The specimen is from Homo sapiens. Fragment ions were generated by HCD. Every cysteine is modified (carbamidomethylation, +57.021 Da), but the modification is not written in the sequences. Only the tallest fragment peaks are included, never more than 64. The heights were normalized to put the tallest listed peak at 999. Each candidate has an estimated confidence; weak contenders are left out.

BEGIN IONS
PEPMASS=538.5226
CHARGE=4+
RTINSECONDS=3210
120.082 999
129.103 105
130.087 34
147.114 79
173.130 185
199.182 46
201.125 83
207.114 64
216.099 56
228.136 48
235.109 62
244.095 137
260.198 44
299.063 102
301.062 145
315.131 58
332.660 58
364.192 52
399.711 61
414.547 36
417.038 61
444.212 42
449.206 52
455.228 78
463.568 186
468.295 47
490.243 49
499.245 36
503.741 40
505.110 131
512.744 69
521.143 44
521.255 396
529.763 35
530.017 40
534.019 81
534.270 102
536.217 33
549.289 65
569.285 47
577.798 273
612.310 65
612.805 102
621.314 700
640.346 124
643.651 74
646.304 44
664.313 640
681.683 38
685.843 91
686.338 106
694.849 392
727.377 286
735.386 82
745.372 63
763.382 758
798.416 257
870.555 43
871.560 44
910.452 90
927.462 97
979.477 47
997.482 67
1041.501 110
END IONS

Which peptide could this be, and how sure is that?
KWSFDVFSLNEASGDHALK
Confidence: 99%

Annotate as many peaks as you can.
imm(F): 120.08
b6: 763.38
y12 2+: 621.31
b5: 664.31
y10 2+: 521.26
y13 2+: 694.85
y7: 727.38
y11 2+: 577.80
y8: 798.42
y13 3+: 463.57
internal SL-CO: 173.13
internal NE: 244.10
y6: 640.35
y10: 1041.50
y13-NH3 2+: 686.34
y1-H2O: 129.10
prec-NH3 4+: 534.27
b10 2+: 612.81
y9: 927.46
y13-H2O 2+: 685.84
b7: 910.45
internal SL: 201.13
a6: 735.39
prec-H2O 4+: 534.02
y1: 147.11
y9-H2O 2+: 455.23
y10-NH3 2+: 512.74
b8: 997.48
y12-H2O 2+: 612.31
b4: 549.29
internal SF-CO: 207.11
b6-H2O: 745.37
internal SF: 235.11
y8 2+: 399.71
internal NEA: 315.13
b5 2+: 332.66
internal ASG: 216.10
internal SFDV: 449.21
y7 2+: 364.19
b8-H2O 2+: 490.24
internal LN: 228.14
y4: 468.30
y11-NH3 2+: 569.29
b8-H2O: 979.48
y2: 260.20
b5-H2O: 646.30
internal SLNE: 444.21
b8 2+: 499.25
y12 3+: 414.55
y1-NH3: 130.09
internal WSFD: 536.22

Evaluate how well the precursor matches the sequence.
The deviation from the calculated m/z of 538.5181 is +8.4 ppm.

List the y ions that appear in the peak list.
y1, y2, y4, y6, y7, y8, y9, y10, y11, y12 and y13.

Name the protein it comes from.
Dual specificity calcium/calmodulin-dependent 3',5'-cyclic nucleotide phosphodiesterase 1C (PDE1C, Q14123), residues 168 to 186.

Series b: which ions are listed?
b4, b5, b6, b7, b8 and b10.